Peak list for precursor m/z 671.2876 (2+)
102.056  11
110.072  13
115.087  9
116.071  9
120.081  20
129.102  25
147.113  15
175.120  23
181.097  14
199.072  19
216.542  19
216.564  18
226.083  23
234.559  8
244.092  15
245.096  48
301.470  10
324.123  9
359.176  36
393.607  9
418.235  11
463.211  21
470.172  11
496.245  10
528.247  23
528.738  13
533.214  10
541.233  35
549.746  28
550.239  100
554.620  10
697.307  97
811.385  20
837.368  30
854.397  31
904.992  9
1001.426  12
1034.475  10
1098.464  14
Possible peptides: {"ENPM(ox)R(cit)FSC(cam)QR": "90%"}
Chemical formula: C53H84N18O19S2; Error: +0.4 ppm; Cleavages seen: 7 of 9; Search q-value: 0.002; Protein match: Complement C3 (C3, P01024); Organism: Homo sapiens
Ion assignments: {"102.056": "a1", "120.081": "F immonium", "175.120": "y1", "226.083": "b2-H2O", "244.092": "b2", "245.096": "int PM(ox)", "324.123": "b3-NH3", "463.211": "y3", "470.172": "b4-H2O", "533.214": "y4-NH3", "541.233": "y8-NH3++", "549.746": "y8++", "550.239": "y4", "697.307": "y5", "837.368": "y6-NH3", "854.397": "y6", "1001.426": "y7", "1098.464": "y8"}

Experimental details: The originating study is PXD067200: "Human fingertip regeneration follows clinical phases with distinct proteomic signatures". Biological source: Homo sapiens. Experimental condition: material: wound fluid; clinical group: fingertip amputation wound; treatment: silicone finger cap. Digestion enzyme: trypsin. The mass spectrometer used for acquisition was Q Exactive HF.